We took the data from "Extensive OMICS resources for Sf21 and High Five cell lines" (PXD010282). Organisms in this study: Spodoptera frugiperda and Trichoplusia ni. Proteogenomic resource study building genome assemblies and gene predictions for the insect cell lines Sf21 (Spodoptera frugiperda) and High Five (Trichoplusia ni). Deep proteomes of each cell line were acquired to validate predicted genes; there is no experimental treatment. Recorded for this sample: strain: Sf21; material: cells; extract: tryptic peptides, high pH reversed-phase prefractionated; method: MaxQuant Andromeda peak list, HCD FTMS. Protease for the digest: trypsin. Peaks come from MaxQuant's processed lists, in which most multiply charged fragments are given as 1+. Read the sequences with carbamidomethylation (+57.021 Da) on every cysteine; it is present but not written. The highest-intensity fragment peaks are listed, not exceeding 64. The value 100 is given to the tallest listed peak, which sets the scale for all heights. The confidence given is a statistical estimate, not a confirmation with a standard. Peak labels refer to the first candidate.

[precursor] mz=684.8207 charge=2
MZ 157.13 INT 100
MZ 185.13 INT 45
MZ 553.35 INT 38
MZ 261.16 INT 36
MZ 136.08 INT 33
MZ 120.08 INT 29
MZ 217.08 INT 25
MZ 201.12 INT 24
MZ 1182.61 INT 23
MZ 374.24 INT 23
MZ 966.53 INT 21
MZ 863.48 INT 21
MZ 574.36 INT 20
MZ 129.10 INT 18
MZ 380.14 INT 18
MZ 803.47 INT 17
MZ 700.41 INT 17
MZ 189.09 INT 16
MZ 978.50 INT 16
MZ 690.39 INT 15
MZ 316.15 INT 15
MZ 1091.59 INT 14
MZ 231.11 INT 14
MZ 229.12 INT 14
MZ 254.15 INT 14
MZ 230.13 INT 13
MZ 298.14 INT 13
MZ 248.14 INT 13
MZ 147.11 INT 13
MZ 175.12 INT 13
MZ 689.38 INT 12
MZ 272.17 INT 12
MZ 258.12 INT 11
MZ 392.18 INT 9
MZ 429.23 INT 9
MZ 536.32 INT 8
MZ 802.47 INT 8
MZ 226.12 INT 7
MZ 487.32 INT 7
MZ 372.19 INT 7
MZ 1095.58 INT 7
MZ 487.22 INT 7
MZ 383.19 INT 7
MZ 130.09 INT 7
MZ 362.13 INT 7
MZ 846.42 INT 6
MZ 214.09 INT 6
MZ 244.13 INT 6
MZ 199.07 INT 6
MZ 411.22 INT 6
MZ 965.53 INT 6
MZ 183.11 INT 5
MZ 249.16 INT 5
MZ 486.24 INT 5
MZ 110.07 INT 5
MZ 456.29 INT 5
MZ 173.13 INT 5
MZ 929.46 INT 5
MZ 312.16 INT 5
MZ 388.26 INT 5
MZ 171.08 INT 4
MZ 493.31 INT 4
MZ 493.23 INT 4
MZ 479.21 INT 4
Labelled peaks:
147.11 → y1+
388.26 → y4+
846.42 → y8+
229.12 → b2+
129.10 → y1-H2O+
130.09 → y1-NH3+
929.46 → y9-CH4SO+
201.12 → a2+
120.08 → imm(F)
Candidates, best first:
1) DLFM[Oxidation]DLDDGALK: high
Modifications: oxidation on M4 | Chemical formula: C59H93N13O22S | Matched intensity: 13% | Bond coverage: 4 of 11 | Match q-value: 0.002